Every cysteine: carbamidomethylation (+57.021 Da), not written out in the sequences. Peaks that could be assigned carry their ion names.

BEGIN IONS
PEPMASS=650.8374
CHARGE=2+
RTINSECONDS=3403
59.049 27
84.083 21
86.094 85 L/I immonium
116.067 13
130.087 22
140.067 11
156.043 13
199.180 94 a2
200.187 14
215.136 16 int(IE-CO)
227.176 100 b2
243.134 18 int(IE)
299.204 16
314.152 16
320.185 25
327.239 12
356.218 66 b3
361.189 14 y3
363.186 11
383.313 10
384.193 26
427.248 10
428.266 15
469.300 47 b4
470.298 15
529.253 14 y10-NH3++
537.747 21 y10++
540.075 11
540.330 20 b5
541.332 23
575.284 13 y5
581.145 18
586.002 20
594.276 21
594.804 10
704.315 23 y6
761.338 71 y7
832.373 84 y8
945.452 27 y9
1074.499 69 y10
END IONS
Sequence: LIELAGEVDADR
Chance of being right: 0.99
Competing matches: none in contention
Mods: none; Molecular formula: C55H93N15O21; Mass error: -5.2 ppm; Bonds covered: 7 of 11; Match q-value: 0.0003; Source protein: Universal stress protein (usp14, I3R1J5); Position in protein: 102-113; Order taken from the database: V8-D9, A10-R12

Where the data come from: Species of origin: Haloferax mediterranei ATCC 33500. Sample details: strain: R-4 (ATCC 33500); material: membrane fraction (detergent micelles); genotype: wild type; treatment: anaerobic with 50 mM nitrate (denitrifying); time: 6 days anaerobic incubation; medium: 20% salt water with 0.5% yeast extract; extract: Triton X-100 solubilised membrane proteins; method: reversed-phase peptide LC, positive ESI QTOF, Auto MS/MS. Proteolysis: trypsin. Dissociation method: CID.